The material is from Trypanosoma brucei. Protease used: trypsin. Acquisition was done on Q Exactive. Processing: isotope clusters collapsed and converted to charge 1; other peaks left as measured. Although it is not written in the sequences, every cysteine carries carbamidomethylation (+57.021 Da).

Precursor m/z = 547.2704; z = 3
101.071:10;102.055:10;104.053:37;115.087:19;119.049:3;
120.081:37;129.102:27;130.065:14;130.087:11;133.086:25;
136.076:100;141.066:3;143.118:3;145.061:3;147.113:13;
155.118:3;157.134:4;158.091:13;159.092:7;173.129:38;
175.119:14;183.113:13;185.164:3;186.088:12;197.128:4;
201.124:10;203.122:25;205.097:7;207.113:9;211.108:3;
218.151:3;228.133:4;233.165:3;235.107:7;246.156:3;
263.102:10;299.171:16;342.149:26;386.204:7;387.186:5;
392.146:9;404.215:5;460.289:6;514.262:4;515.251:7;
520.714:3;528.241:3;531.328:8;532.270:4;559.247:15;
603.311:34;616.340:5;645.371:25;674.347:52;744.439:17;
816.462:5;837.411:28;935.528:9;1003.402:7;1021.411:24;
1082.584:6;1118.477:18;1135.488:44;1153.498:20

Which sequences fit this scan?
NAIFDELYAAQQEK
Confidence: 99%
Other contenders: none

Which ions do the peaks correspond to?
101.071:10 immonium Q;102.055:10 immonium E;104.053:37 n/a;115.087:19 n/a;119.049:3 n/a;
120.081:37 immonium F;129.102:27 y1-H2O;130.065:14 n/a;130.087:11 y1-NH3;133.086:25 n/a;
136.076:100 immonium Y;141.066:3 n/a;143.118:3 n/a;145.061:3 n/a;147.113:13 y1;
155.118:3 n/a;157.134:4 n/a;158.091:13 a2;159.092:7 n/a;173.129:38 n/a;
175.119:14 n/a;183.113:13 n/a;185.164:3 n/a;186.088:12 b2;197.128:4 n/a;
201.124:10 n/a;203.122:25 n/a;205.097:7 n/a;207.113:9 n/a;211.108:3 n/a;
218.151:3 n/a;228.133:4 n/a;233.165:3 n/a;235.107:7 n/a;246.156:3 n/a;
263.102:10 n/a;299.171:16 b3;342.149:26 n/a;386.204:7 y3-H2O;387.186:5 y3-NH3;
392.146:9 internal FDE;404.215:5 y3;460.289:6 n/a;514.262:4 y4-H2O;515.251:7 y4-NH3;
520.714:3 n/a;528.241:3 n/a;531.328:8 n/a;532.270:4 y4;559.247:15 n/a;
603.311:34 y5;616.340:5 n/a;645.371:25 n/a;674.347:52 y6;744.439:17 n/a;
816.462:5 n/a;837.411:28 y7;935.528:9 n/a;1003.402:7 n/a;1021.411:24 n/a;
1082.584:6 n/a;1118.477:18 n/a;1135.488:44 n/a;1153.498:20 n/a

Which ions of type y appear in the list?
y1, y3, y4, y5, y6 and y7.

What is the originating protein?
threonine--tRNA ligase (Tb05.28F8.150, Q57W54), residues 30 to 43.

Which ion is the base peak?
The identity of the m/z 136.076 peak is immonium Y: the immonium ion of tyrosine.

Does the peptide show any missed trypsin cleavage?
Zero missed sites.